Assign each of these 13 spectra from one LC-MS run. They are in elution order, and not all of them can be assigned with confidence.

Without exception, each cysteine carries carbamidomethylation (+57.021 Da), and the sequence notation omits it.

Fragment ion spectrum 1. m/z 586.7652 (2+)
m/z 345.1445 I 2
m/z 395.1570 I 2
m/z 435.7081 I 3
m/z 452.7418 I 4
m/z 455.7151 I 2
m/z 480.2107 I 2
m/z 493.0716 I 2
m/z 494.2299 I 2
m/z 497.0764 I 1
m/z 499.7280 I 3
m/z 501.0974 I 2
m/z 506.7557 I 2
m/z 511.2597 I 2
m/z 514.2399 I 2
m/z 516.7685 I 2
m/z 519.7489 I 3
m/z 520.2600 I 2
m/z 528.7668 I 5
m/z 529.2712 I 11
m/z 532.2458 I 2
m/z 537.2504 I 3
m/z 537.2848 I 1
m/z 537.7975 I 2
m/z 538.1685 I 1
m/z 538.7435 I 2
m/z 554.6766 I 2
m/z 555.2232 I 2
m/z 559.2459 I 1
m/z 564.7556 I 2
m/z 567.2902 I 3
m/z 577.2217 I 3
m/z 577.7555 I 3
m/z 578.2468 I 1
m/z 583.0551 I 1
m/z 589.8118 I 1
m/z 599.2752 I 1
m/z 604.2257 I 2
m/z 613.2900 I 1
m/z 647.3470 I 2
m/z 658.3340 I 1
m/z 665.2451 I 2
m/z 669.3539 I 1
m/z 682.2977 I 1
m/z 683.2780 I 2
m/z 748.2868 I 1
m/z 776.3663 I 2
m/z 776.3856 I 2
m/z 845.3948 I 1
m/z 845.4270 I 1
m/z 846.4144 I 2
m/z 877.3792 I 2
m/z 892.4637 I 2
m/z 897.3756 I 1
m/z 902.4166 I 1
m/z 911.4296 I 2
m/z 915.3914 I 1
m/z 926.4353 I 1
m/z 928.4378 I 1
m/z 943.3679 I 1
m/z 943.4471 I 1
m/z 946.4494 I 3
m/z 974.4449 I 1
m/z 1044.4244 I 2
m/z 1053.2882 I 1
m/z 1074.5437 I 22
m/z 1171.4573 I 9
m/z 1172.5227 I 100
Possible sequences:
1. KTS[+79.9663]EGVTNEK - 0.70
2. KT[+79.9663]SEGVTNEK - 0.15
Fragment matches, taking the likeliest candidate:
parent-18(2+)	577.76
parent-17(2+)	578.25
y6	647.35
b6-17	665.25
y7	776.39
y8-98	845.39
b8	897.38
b9-98	928.44
y8	943.37
y9-98	946.45
y9	1044.42
parent	1172.52

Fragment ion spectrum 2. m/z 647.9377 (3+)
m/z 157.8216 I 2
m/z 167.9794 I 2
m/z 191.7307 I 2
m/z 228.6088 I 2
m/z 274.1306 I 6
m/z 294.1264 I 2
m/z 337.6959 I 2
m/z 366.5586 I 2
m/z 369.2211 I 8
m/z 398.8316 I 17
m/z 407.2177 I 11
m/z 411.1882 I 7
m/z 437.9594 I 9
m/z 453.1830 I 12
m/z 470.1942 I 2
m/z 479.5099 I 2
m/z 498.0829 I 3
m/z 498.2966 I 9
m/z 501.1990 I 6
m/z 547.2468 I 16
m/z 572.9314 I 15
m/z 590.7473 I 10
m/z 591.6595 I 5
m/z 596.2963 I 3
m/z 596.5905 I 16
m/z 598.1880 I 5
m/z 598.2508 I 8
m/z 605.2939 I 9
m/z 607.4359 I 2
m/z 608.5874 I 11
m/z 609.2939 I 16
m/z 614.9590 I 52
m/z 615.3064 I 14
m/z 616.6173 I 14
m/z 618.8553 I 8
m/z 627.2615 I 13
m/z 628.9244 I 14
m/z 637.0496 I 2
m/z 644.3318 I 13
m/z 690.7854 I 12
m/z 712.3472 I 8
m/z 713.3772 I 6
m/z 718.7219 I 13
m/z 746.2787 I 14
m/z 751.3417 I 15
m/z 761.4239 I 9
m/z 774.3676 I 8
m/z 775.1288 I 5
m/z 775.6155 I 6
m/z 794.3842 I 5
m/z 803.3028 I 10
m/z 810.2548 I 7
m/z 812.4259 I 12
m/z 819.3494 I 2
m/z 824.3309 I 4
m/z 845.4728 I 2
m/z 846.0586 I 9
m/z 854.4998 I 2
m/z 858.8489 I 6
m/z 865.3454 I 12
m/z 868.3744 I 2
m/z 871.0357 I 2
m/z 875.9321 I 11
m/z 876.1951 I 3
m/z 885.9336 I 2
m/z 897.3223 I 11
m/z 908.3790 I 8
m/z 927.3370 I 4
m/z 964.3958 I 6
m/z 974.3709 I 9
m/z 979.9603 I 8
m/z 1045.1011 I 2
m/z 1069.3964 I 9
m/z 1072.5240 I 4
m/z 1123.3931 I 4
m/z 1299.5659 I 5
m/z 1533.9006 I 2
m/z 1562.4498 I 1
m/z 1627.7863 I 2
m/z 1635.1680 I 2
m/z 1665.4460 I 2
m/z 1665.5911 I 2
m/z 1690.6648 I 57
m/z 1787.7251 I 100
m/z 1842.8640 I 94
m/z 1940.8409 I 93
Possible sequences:
1. GPPPTDPY[+79.9663]GRPPPY[+79.9663]DR - 0.50
2. GPPPT[+79.9663]DPYGRPPPY[+79.9663]DR - 0.05
Fragment matches, taking the likeliest candidate:
b6-18	547.25
y15(3+)	628.92
y6	824.33
y13	1690.66
y14	1787.73

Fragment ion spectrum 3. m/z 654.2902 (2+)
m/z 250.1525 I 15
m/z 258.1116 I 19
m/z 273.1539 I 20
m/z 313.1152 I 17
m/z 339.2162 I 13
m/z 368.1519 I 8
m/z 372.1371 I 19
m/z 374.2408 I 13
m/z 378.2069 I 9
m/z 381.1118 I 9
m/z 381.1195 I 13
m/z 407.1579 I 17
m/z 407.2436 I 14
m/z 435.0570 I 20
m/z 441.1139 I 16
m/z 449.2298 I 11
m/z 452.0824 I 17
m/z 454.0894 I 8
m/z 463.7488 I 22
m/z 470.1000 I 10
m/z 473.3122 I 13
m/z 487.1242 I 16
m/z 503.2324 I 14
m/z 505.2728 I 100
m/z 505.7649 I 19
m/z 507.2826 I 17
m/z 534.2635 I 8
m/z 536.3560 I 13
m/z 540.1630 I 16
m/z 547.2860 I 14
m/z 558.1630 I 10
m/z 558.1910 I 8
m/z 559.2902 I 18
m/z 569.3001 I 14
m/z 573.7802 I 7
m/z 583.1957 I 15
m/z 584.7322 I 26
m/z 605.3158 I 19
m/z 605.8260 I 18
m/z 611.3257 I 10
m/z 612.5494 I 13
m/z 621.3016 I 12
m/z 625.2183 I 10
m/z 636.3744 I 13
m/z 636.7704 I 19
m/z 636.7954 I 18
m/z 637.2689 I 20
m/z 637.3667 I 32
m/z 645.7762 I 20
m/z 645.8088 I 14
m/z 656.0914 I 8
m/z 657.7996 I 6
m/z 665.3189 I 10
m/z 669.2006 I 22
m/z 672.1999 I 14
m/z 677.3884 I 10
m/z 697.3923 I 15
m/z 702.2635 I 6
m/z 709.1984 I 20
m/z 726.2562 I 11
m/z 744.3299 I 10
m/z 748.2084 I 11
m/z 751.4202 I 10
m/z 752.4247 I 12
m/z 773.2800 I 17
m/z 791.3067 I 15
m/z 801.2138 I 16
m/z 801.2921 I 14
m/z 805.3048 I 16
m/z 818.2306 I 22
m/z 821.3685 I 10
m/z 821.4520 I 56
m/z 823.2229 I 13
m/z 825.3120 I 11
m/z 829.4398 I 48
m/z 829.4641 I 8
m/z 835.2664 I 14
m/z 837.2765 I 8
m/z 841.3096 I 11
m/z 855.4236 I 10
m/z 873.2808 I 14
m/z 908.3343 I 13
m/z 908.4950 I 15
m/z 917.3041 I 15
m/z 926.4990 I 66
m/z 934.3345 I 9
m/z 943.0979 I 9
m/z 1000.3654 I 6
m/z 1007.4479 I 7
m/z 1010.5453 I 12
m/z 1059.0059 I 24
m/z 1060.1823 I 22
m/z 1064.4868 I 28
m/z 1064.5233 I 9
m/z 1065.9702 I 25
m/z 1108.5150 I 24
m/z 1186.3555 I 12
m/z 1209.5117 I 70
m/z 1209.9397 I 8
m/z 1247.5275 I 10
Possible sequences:
1. DQY[+79.9663]ANYVVQK - 0.90
Fragment matches:
y3	374.24
b3-17	470.10
y4	473.31
b3	487.12
b4	558.16
y5	636.37
parent-17(2+)	645.78
b5	672.20
b6-17	818.23
y7	821.45
b6	835.27
b7-17	917.30
b7	934.33
y8	1064.49

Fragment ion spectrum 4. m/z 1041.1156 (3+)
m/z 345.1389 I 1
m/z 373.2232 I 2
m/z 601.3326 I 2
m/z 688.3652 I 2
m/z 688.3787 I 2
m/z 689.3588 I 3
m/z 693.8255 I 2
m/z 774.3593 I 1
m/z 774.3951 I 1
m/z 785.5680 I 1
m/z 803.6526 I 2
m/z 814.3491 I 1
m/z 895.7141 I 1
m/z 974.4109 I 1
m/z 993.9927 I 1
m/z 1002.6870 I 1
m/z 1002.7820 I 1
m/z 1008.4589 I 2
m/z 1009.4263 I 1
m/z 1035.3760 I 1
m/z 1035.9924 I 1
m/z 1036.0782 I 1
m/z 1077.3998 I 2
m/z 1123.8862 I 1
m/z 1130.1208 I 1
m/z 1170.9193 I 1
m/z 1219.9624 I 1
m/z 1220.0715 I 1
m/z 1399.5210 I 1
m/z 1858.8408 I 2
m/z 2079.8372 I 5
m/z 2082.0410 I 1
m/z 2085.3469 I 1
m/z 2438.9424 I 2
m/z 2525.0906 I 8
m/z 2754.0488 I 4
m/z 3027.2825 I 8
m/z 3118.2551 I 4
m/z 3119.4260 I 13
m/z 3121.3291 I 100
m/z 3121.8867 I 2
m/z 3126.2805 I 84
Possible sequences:
1. SLAASS[+79.9663]PPPCSQPSQCPEEKPQESSPMK - 0.35
2. SLAAS[+79.9663]SPPPCSQPSQCPEEKPQESSPMK - 0.10
3. S[+79.9663]LAASSPPPCSQPSQCPEEKPQESSPMK - 0.10
Fragment matches, taking the likeliest candidate:
y12(2+)	693.83
y26(3+)	974.41
parent-98(3+)	1008.46
y16	1858.84
y22	2525.09
parent	3121.33

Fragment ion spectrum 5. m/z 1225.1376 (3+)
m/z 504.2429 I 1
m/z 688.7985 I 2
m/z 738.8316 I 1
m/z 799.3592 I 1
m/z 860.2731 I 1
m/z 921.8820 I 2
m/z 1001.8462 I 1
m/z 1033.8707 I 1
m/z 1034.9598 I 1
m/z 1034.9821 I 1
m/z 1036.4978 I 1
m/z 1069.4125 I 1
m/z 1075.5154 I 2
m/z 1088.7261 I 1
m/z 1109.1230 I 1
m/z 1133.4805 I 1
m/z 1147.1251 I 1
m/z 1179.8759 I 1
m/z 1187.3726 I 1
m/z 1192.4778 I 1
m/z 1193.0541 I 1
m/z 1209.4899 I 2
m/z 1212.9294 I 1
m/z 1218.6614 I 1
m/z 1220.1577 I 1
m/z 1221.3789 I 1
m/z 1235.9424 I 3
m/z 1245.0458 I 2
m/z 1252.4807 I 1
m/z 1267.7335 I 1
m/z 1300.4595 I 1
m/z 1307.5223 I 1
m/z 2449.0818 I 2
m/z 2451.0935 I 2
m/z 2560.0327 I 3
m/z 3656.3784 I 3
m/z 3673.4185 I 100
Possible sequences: no reliable match

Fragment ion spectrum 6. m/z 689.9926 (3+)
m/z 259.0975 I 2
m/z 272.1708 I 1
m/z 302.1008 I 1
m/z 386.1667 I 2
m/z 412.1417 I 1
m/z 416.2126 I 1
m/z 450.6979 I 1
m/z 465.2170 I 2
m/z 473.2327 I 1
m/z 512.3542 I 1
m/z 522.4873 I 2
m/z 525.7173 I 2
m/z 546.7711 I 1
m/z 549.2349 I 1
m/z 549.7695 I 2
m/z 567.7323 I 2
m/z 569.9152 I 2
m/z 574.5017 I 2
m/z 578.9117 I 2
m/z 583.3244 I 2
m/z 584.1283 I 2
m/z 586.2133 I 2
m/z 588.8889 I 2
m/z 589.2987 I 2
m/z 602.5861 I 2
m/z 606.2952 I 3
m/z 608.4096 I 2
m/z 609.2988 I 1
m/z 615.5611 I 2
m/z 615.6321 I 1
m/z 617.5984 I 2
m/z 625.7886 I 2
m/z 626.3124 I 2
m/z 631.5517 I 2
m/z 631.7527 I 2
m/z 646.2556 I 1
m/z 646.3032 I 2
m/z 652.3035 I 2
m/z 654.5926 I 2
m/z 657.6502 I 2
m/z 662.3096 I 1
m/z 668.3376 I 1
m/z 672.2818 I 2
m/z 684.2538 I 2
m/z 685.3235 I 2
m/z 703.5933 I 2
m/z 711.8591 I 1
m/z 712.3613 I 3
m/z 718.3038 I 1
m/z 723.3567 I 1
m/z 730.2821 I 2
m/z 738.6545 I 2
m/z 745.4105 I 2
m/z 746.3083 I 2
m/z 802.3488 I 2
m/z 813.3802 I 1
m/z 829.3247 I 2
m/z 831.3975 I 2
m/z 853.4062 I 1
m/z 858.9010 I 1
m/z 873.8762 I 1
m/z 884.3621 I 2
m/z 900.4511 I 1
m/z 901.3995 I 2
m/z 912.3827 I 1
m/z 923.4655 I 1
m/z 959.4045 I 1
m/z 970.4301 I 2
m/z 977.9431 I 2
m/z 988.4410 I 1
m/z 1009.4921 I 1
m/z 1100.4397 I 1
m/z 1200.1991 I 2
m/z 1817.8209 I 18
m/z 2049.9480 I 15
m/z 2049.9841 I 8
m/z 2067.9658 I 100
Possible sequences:
1. LHTLEEEKEELAQY[+79.9663]QK - 0.90
Fragment matches:
b9-17(2+)	546.77
y4	646.26
b12(2+)	711.86
b6	723.36
y12(2+)	802.35
y13(2+)	858.90
y7	959.40
y15(2+)	977.94
y14	1817.82
parent	2067.97

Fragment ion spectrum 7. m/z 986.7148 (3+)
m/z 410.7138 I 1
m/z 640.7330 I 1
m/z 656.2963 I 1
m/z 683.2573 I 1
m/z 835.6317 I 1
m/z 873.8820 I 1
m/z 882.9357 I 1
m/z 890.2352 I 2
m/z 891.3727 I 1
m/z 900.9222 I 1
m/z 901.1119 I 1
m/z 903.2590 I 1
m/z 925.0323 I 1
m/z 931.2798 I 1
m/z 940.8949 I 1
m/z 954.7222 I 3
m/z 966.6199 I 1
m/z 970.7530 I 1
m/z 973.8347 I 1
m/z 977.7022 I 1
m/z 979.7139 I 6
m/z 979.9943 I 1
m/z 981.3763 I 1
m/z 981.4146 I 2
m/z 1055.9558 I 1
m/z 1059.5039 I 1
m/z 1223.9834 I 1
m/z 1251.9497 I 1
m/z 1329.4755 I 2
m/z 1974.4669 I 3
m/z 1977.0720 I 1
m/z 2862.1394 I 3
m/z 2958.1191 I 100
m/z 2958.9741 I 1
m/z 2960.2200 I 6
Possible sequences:
1. GRLDSSEM[+15.9949]DHSENEDY[+79.9663]TMSS[+79.9663]PLPGK - 0.20
2. GRLDSSEM[+15.9949]DHSENEDYTMS[+79.9663]S[+79.9663]PLPGK - 0.05
3. GRLDSSEM[+15.9949]DHSENEDY[+79.9663]TMS[+79.9663]SPLPGK - 0.05
Fragment matches, taking the likeliest candidate:
b22(2+)	1329.48
parent	2958.12

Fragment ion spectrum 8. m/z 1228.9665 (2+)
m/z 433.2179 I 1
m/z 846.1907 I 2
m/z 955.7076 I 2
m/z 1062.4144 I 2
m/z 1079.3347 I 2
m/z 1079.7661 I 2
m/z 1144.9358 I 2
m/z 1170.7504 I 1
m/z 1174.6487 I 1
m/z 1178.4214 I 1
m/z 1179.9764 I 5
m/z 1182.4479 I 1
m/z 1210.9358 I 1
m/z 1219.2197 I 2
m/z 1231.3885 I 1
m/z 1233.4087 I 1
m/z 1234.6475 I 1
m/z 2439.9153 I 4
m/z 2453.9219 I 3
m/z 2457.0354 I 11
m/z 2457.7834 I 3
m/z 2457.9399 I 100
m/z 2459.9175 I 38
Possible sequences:
1. SMDSYLNQSYGMDNHS[+79.9663]GGGGGSR - 0.25
2. SMDSY[+79.9663]LNQSYGMDNHSGGGGGSR - 0.10
3. SMDSYLNQS[+79.9663]YGMDNHSGGGGGSR - 0.10
4. SMDSYLNQSY[+79.9663]GMDNHSGGGGGSR - 0.10
Fragment matches, taking the likeliest candidate:
y5	433.22
y20(2+)	1062.41
parent-98(2+)	1179.98

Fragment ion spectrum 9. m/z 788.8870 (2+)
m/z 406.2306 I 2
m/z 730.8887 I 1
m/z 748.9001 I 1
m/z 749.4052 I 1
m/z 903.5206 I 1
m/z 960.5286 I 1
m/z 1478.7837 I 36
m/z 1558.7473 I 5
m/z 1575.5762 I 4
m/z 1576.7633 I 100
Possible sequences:
1. KTGS[+79.9663]YGALAEITASK - 0.25
2. KTGSY[+79.9663]GALAEITASK - 0.20
3. KT[+79.9663]GSYGALAEITASK - 0.15
Fragment matches, taking the likeliest candidate:
y4	406.23
y9	903.52
y10	960.53
parent	1576.76

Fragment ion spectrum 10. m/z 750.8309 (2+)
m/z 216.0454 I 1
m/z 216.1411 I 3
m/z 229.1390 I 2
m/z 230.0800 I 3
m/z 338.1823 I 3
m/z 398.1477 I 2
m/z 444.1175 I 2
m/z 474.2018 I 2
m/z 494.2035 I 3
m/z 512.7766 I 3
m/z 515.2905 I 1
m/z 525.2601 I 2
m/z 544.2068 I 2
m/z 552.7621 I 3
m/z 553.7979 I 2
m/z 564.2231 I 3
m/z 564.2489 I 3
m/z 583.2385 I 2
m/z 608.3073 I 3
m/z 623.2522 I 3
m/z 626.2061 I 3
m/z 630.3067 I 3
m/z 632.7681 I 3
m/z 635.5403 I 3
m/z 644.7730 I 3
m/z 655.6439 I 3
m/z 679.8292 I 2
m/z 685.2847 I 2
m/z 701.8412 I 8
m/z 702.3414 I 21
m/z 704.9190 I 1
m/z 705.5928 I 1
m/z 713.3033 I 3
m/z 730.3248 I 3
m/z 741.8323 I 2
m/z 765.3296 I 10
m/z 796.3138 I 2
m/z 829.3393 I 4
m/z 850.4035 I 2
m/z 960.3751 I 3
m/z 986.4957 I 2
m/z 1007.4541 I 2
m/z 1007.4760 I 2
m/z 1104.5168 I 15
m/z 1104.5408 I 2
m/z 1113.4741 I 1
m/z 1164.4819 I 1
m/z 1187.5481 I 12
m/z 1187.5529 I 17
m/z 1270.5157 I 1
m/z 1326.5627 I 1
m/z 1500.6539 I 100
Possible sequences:
1. SKT[+79.9663]PEIY[+79.9663]LAYR - 0.90
2. S[+79.9663]KTPEIY[+79.9663]LAYR - 0.10
Fragment matches, taking the likeliest candidate:
y2	338.18
b4	494.20
b5-98	525.26
y8(2+)	552.76
b5	623.25
parent-98(2+)	701.84
parent-18(2+)	741.83
y5	765.33
y7	1007.45
y8	1104.52
y9-98	1187.55
b10	1326.56
parent	1500.65

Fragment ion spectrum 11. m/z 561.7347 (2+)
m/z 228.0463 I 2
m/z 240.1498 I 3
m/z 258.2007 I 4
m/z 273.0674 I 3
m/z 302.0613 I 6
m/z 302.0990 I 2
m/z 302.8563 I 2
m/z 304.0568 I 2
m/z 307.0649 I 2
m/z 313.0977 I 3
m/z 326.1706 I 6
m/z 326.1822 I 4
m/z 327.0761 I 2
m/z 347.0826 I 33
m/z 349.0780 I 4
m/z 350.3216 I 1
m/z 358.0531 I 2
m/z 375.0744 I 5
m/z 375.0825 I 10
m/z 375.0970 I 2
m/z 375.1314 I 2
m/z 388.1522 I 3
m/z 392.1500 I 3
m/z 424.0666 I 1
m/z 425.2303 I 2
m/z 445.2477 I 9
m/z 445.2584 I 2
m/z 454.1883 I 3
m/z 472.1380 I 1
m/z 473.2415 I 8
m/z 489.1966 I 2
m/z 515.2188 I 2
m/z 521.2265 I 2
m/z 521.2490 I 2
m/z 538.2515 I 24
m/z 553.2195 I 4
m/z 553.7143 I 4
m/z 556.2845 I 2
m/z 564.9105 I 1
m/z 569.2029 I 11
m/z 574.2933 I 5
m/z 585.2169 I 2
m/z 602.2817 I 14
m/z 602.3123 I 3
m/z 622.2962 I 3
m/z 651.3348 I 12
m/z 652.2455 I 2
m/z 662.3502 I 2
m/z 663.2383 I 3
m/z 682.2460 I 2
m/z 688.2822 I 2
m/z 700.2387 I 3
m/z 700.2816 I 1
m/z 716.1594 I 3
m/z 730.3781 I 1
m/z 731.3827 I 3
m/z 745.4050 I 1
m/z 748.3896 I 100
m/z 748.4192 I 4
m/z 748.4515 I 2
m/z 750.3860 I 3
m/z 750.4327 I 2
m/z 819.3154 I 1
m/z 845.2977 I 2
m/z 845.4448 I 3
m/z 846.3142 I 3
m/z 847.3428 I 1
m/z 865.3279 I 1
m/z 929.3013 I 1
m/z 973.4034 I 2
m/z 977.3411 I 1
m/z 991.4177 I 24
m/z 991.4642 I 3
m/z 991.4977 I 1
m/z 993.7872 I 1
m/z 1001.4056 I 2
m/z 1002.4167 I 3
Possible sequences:
1. MY[+79.9663]PIDFEK - 0.99
Fragment matches:
y5(2+)	326.17
a2	347.08
b2	375.07
b3	472.14
PIDF internal	473.24
y4-17	521.23
y4	538.25
parent-17(2+)	553.22
Y[+79.9663]PID internal	569.20
b4	585.22
PIDFE internal	602.28
y5	651.33
b5	700.24
y6-18	730.38
y6	748.39
y7-18	973.40
y7	991.42

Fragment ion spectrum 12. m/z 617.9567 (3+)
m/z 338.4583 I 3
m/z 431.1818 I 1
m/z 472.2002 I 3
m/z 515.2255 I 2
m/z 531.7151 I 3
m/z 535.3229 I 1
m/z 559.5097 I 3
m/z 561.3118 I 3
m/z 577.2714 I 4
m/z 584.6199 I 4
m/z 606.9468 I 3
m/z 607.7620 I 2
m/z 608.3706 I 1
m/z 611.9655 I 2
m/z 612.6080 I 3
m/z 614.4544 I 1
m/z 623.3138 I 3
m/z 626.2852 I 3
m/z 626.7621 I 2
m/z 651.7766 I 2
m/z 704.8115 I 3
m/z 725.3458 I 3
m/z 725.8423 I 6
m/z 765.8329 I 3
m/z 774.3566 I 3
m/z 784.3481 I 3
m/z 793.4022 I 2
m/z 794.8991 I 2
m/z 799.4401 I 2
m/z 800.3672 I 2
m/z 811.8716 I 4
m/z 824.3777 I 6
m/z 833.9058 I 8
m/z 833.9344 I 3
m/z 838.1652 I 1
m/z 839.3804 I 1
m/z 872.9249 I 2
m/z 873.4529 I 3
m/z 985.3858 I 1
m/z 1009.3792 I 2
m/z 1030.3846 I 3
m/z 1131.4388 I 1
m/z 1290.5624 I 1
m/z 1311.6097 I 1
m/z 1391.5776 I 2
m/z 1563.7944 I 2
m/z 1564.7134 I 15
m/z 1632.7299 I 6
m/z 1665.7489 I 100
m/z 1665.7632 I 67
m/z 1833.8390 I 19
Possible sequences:
1. SVTDSIRDEY[+79.9663]AFLQK - 0.65
2. SVTDS[+79.9663]IRDEYAFLQK - 0.20
Fragment matches, taking the likeliest candidate:
b5-18	472.20
y4	535.32
y11(2+)	725.35
y12-17(2+)	774.36
y13-18(2+)	824.38
y12	1564.71
y13	1665.75

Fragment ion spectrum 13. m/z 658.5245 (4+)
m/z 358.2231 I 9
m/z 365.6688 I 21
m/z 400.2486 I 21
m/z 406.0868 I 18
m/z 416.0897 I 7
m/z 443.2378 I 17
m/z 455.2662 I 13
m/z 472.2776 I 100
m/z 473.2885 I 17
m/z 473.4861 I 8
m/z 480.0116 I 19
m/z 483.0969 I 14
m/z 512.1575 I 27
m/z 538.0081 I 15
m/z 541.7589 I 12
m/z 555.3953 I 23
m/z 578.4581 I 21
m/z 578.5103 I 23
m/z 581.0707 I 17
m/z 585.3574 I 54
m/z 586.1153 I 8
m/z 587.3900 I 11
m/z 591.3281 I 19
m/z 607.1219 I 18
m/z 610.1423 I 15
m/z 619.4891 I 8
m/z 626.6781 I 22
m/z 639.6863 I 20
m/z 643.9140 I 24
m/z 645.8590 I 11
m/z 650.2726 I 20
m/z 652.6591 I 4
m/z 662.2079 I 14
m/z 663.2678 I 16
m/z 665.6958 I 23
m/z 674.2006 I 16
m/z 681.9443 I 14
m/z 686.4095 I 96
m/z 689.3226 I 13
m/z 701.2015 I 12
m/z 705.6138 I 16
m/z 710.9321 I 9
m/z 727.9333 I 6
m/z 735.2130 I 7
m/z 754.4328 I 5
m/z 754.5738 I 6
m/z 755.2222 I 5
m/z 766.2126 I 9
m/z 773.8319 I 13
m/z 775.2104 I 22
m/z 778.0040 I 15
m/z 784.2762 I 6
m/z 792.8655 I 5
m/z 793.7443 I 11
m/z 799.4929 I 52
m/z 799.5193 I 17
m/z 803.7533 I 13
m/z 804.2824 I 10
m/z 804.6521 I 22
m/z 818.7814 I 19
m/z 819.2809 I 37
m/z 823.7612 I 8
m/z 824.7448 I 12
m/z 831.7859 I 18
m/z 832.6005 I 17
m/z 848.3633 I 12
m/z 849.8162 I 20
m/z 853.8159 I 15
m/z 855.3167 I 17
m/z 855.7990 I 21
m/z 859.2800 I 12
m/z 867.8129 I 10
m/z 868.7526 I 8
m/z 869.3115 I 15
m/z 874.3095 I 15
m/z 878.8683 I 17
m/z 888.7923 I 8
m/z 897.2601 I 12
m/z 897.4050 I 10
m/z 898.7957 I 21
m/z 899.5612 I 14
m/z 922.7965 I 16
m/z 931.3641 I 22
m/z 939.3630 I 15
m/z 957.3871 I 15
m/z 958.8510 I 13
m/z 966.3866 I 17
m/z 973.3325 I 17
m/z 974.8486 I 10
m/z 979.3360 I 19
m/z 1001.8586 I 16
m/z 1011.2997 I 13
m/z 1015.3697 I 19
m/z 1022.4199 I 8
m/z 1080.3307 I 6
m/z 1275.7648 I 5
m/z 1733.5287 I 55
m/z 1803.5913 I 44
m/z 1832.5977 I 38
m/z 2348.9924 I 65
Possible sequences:
1. EKKCS[+79.9663]Y[+79.9663]TEDAQCIDGTIEVPK - 0.35
2. EKKCSY[+79.9663]T[+79.9663]EDAQCIDGTIEVPK - 0.20
3. EKKCS[+79.9663]YT[+79.9663]EDAQCIDGTIEVPK - 0.05
Fragment matches, taking the likeliest candidate:
y4	472.28
y5	585.36
y6	686.41
b15(2+)	973.33
b16-17(2+)	1015.37

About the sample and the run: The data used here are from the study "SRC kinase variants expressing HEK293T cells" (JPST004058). The analysed material came from Homo sapiens. Protein digestion was performed with trypsin.